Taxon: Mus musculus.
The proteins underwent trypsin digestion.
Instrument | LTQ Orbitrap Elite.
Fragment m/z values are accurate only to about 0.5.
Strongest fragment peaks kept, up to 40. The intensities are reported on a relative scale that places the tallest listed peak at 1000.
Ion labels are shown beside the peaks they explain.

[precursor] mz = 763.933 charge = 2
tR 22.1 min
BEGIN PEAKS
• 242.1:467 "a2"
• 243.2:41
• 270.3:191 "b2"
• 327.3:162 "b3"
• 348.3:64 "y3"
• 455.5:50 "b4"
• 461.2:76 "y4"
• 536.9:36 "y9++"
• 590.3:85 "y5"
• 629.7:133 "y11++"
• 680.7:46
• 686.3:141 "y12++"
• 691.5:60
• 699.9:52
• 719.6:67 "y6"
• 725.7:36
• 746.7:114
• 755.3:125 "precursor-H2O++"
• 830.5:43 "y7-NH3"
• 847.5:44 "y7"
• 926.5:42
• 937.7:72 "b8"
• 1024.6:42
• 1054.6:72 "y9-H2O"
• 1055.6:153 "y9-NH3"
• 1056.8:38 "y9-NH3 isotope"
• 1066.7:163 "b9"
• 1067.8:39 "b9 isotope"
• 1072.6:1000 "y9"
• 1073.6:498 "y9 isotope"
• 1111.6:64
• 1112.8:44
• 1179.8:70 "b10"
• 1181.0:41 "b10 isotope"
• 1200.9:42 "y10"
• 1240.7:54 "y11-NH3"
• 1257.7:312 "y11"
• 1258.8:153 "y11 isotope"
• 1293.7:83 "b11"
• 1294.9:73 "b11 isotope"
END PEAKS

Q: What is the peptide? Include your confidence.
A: [+57.0215]-VLGKPKQEELNSK
Conf.: 0.85